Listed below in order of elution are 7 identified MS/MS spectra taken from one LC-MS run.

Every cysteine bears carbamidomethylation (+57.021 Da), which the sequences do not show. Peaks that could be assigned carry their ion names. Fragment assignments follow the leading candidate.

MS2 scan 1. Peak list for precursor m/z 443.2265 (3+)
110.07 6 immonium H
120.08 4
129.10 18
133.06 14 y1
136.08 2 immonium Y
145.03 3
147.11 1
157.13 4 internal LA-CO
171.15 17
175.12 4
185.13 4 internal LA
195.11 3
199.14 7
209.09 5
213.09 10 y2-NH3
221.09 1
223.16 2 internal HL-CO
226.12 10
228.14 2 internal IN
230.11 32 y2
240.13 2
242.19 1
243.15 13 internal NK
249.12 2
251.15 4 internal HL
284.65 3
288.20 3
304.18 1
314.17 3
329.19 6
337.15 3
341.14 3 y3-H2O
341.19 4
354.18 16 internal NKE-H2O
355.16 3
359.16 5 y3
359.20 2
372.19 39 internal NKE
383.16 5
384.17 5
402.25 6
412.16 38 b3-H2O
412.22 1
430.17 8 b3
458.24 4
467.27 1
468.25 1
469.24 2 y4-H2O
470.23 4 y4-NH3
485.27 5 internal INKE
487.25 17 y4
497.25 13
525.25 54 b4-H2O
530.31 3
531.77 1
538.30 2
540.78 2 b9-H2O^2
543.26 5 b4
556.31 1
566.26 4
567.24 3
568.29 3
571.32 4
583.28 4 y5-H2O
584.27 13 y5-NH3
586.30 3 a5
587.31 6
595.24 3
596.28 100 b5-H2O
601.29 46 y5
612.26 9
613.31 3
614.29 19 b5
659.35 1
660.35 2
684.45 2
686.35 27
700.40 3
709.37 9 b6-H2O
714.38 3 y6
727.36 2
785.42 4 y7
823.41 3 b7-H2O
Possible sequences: {"EYHLAINKEPN": "confident, 99%"}

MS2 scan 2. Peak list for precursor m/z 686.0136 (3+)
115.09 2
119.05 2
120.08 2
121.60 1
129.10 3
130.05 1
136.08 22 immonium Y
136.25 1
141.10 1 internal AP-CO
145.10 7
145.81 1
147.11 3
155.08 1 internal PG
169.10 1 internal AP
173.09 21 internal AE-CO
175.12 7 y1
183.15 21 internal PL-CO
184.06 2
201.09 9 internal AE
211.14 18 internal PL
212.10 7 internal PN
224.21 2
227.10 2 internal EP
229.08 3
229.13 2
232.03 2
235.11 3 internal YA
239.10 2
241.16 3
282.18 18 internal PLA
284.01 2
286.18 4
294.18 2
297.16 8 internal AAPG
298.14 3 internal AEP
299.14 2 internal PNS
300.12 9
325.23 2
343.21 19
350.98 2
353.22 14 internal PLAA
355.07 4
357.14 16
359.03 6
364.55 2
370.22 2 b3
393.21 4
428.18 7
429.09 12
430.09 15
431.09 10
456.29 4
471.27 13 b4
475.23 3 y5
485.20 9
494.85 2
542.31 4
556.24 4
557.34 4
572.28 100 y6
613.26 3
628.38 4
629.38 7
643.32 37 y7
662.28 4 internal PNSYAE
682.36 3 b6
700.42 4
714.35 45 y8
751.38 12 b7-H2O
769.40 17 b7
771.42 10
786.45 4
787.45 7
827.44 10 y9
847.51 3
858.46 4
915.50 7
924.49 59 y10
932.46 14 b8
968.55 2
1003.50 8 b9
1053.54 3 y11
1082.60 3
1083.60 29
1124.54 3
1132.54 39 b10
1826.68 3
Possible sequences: {"RNVTPNSYAEPLAAPGGGER": "confident, 99%"}

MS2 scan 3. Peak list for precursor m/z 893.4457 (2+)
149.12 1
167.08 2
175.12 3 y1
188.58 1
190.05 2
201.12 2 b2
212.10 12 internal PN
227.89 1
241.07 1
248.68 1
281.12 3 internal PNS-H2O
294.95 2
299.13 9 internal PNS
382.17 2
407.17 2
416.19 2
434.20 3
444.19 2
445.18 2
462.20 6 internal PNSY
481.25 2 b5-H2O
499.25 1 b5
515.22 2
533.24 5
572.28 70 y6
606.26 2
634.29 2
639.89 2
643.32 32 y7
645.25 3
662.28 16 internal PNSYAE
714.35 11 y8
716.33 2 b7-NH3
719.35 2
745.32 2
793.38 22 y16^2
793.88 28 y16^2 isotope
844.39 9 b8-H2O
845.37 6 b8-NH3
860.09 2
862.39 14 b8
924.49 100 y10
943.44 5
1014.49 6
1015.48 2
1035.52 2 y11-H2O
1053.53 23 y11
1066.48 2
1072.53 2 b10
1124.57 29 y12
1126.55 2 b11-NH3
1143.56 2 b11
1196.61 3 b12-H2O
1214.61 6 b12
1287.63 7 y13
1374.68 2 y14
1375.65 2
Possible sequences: {"VTPNSYAEPLAAPGGGER": "confident, 99%"}

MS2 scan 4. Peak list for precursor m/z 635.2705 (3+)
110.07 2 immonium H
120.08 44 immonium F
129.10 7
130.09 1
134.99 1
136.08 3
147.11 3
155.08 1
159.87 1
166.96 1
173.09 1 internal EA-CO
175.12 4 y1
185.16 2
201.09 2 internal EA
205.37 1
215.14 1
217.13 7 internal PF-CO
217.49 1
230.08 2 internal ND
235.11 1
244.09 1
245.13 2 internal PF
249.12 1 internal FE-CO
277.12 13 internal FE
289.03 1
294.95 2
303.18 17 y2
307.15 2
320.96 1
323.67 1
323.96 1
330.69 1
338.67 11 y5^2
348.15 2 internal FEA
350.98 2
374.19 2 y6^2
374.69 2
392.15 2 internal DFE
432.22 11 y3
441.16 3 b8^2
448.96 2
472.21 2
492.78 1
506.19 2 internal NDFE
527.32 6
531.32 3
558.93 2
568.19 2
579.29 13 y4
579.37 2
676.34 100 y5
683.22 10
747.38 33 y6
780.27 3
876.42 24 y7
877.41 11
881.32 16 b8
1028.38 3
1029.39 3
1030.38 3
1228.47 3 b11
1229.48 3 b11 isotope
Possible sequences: {"(ac)-PHCSGANDFEAPFEQR": "confident, 99%"}

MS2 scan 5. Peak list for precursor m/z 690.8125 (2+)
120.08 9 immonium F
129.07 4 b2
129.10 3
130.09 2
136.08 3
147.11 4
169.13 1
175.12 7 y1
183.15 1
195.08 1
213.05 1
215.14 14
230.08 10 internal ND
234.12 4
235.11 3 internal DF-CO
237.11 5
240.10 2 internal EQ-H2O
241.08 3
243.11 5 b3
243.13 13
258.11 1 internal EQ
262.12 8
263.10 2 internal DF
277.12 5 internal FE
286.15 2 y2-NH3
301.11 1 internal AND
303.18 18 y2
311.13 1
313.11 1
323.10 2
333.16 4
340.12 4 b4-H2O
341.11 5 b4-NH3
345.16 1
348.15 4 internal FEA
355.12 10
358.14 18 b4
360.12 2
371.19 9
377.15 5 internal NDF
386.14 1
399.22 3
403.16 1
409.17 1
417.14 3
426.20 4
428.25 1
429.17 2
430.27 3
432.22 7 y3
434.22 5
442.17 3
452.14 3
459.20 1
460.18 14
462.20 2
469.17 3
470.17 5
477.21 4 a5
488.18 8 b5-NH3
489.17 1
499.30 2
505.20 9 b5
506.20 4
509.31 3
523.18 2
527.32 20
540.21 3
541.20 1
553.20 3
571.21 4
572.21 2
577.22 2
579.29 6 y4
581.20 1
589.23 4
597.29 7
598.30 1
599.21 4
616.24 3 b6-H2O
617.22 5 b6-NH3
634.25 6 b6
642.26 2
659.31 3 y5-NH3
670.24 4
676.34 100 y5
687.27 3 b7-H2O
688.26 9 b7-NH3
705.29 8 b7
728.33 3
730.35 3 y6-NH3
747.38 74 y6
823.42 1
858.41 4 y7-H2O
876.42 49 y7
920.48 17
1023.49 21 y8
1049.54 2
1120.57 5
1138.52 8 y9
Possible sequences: {"GANDFEAPFEQR": "confident, 99%"}

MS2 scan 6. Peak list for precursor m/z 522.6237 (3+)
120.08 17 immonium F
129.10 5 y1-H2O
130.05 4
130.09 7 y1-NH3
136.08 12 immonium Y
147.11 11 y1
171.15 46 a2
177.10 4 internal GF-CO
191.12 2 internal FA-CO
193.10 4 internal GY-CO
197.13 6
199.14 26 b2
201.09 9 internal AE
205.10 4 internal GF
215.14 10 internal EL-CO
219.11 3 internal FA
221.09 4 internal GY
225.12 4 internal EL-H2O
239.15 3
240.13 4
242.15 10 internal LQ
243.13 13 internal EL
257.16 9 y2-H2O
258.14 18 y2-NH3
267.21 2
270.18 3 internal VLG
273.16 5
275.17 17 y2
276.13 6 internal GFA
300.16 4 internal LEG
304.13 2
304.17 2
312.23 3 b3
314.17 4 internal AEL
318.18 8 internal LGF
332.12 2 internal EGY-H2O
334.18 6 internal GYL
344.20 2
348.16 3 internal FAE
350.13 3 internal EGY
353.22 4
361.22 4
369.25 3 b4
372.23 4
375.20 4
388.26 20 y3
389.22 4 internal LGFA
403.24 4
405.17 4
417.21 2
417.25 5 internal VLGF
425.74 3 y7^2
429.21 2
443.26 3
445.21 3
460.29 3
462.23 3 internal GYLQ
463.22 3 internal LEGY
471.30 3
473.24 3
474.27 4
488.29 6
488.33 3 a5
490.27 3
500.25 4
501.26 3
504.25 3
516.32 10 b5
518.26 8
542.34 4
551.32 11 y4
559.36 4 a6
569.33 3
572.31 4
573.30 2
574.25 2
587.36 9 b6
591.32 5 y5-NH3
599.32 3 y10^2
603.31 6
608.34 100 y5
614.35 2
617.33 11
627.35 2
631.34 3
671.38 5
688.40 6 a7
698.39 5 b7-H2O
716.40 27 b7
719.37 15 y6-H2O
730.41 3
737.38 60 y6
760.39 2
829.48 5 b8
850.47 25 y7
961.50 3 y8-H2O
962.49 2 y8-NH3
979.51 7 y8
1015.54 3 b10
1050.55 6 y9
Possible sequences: {"VVLGFAELEGYLQK": "confident, 99%"}

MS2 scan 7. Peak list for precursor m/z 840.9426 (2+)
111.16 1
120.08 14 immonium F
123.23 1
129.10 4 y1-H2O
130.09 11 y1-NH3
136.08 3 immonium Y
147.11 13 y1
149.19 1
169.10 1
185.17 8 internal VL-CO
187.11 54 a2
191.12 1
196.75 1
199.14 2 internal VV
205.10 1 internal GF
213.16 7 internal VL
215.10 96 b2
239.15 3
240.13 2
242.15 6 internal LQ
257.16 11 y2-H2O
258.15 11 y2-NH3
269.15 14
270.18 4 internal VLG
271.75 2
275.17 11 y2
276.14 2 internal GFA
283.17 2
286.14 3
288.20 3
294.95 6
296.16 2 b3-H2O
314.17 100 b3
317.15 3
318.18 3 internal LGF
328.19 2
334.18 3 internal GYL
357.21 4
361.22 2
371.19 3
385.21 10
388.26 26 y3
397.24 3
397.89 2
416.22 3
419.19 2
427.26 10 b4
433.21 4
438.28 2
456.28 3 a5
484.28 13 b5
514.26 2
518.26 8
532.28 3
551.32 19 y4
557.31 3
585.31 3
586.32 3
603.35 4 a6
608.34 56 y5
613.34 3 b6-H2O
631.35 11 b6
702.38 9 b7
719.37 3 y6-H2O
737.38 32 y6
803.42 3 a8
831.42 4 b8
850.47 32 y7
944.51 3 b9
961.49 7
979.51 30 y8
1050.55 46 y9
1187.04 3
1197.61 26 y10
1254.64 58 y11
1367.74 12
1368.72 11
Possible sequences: {"DVVLGFAELEGYLQK": "confident, 99%"}

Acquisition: The sample material stems from Homo sapiens. Fragmentation | HCD.